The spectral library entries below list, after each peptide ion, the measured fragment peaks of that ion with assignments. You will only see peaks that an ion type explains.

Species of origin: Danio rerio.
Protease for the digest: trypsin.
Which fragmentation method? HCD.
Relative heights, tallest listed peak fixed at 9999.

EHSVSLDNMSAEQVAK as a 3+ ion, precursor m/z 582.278
159.077  839 internal SA
159.113  628 y(3)(2+)
187.108  401 internal SV
200.140  704 y(2)-H2O
201.088  756 internal AE
201.124  706 y(2)-NH3
218.150  2976 y(2)
228.135  442 internal QV
229.119  384 internal LD
230.078  1420 internal DN
240.098  784 internal EQ-H2O
249.099  1874 b(2)-H2O
258.109  1562 internal EQ
267.110  4030 b(2)
288.119  649 internal SAE
316.151  371 internal SLD
317.219  2127 y(3)
329.146  1871 internal AEQ
336.131  2023 b(3)-H2O
343.161  355 internal LDN
354.142  1969 b(3)
416.178  1780 internal SAEQ
427.268  396 y(4)-H2O
428.215  790 internal AEQV
428.252  726 y(4)-NH3
435.200  2320 b(4)-H2O
445.278  1416 y(4)
453.210  1219 b(4)
498.216  402 b(9)-H2O(2+)
522.232  2778 b(5)-H2O
540.242  1929 b(5)
556.309  450 y(5)-H2O
574.321  2815 y(5)
635.317  1526 b(6)-H2O
645.358  6035 y(6)
653.328  1096 b(6)
714.381  414 y(7)-H2O
732.391  9999 y(7)
750.345  1117 b(7)-H2O
768.354  3083 b(7)
854.402  537 a(8)
863.432  1302 y(8)
882.397  4084 b(8)
977.477  336 y(9)
Probability correct: 0.99

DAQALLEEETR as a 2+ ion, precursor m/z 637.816
157.134  294 internal AL-CO
158.093  206 y(1)-NH3
159.077  3208 a(2)
172.109  440 internal AQ-CO
175.120  1120 y(1)
185.129  337 internal AL
187.072  2793 b(2)
199.181  325 internal LL-CO
200.104  1376 internal AQ
215.139  230 internal LE-CO
227.176  216 internal LL
243.134  348 internal LE
259.093  180 internal EE
259.140  344 y(2)-NH3
271.141  254 internal AQA
276.167  2106 y(2)
287.135  183 a(3)
297.120  530 b(3)-H2O
313.188  337 internal QAL
315.131  4187 b(3)
368.157  262 b(4)-H2O
369.141  393 b(4)-NH3
386.168  3906 b(4)
405.210  821 y(3)
471.259  253 a(5)
482.226  161 b(5)-NH3
499.253  696 b(5)
516.245  165 y(4)-H2O
534.253  2346 y(4)
535.779  1503 y(9)-H2O(2+)
645.286  773 y(5)-H2O
663.296  5405 y(5)
758.371  206 y(6)-H2O
776.381  9999 y(6)
871.454  230 y(7)-H2O
889.465  7758 y(7)
942.492  213 y(8)-H2O
943.472  166 y(8)-NH3
960.502  8432 y(8)
1071.534  950 y(9)-NH3
1088.560  839 y(9)
Probability correct: 0.99

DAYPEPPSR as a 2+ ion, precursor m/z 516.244
136.076  9999 immonium Y
157.098  312 internal PS-CO
159.077  687 a(2)
175.120  459 y(1)
185.093  302 internal PS
187.072  571 b(2)
199.108  1044 internal PE-CO
227.103  1346 internal PE
228.633  920 y(4)(2+)
341.680  1041 y(6)(2+)
359.204  267 y(3)
439.230  531 y(4)-NH3
456.258  5190 y(4)
585.302  419 y(5)
682.354  4821 y(6)
845.418  235 y(7)
Probability correct: 0.99

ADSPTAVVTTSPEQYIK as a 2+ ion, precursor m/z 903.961
171.113  656 internal AV
181.098  658 internal PT-H2O
185.092  398 internal SP
187.072  491 b(2)
199.108  984 internal PT
252.135  1204 internal PTA-H2O
260.198  376 y(2)
268.130  762 internal SPT-H2O
270.146  1714 internal PTA
274.104  534 b(3)
286.140  404 internal SPT
355.162  1185 internal PEQ
357.177  857 internal SPTA
369.214  1741 internal PTAV
423.261  910 y(3)
454.194  1294 b(5)-H2O
468.283  628 internal PTAVV
472.205  650 b(5)
518.225  839 internal PEQY
525.231  1988 b(6)-H2O
534.295  278 y(4)-NH3
543.241  1656 b(6)
551.320  1013 y(4)
624.300  1431 b(7)-H2O
631.310  512 internal PEQYI
642.310  1919 b(7)
723.369  337 b(8)-H2O
741.380  572 b(8)
777.416  4213 y(6)
864.448  3134 y(7)
965.496  2663 y(8)
1048.532  285 y(9)-H2O
1066.544  7870 y(9)
1147.602  462 y(10)-H2O
1165.613  9999 y(10)
1264.682  4431 y(11)
1335.718  1813 y(12)
1436.768  872 y(13)
1533.816  363 y(14)
Probability correct: 0.99

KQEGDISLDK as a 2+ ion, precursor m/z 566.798
129.103  9999 y(1)-H2O
130.087  2077 y(1)-NH3
147.113  3523 y(1)
201.123  383 internal IS
239.151  1225 b(2)-H2O
240.135  1321 b(2)-NH3
244.130  828 y(2)-H2O
245.113  361 y(2)-NH3
257.161  829 b(2)
262.140  3178 y(2)
302.099  296 internal EGD
316.150  448 internal DIS
369.177  457 b(3)-NH3
375.225  1404 y(3)
386.203  419 b(3)
429.235  294 internal DISL
430.157  487 internal QEGD
444.246  257 y(4)-H2O
462.257  2403 y(4)
493.744  970 b(9)(2+)
540.240  250 b(5)-H2O
541.225  490 b(5)-NH3
557.792  530 precursor-H2O(2+)
558.284  1158 precursor-NH3(2+)
575.341  2057 y(5)
671.337  763 b(6)
690.364  398 y(6)
740.360  592 b(7)-H2O
741.349  319 b(7)-NH3
747.390  2218 y(7)
758.370  1135 b(7)
853.445  253 b(8)-H2O
858.423  1067 y(8)-H2O
871.451  582 b(8)
876.434  4670 y(8)
969.463  556 b(9)-NH3
986.481  1719 b(9)
987.468  3386 y(9)-NH3
1004.493  2873 y(9)
Probability correct: 0.99

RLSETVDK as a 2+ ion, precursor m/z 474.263
101.108  681 immonium K
129.103  6112 y(1)-H2O
130.087  6008 y(1)-NH3
147.113  7086 y(1)
201.125  447 internal LS
234.633  429 b(4)-H2O(2+)
244.130  1218 y(2)-H2O
245.113  1028 y(2)-NH3
262.141  7991 y(2)
285.156  669 b(5)-H2O(2+)
458.275  523 a(4)
462.255  786 y(4)
465.257  943 precursor-H2O(2+)
465.750  1155 precursor-NH3(2+)
486.267  3534 b(4)
559.322  1074 a(5)
569.303  2081 b(5)-H2O
570.293  529 b(5)-NH3
587.316  6908 b(5)
658.390  6847 a(6)
668.373  832 b(6)-H2O
678.335  569 y(6)
686.386  4808 b(6)
783.401  563 b(7)-H2O
784.385  780 b(7)-NH3
801.411  9999 b(7)
Probability correct: 0.95